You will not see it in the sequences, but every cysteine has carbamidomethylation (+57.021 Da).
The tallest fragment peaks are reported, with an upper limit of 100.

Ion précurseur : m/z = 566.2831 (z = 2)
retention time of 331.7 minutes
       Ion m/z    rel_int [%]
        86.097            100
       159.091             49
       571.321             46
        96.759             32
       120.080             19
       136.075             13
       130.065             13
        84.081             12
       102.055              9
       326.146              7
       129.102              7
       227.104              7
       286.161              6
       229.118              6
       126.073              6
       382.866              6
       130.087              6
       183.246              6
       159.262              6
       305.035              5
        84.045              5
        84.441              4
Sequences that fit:
- TSGDLSKHMR 0.60
Peak assignments: 84.081 immonium K-NH3, 86.097 immonium L/I, 571.321 y4

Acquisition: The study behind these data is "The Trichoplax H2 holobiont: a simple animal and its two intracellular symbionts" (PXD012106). This one is from Trichoplax sp. H2. Experimental condition: material: whole animals. Digestion of the proteins employed trypsin. Acquisition: HCD on Q Exactive.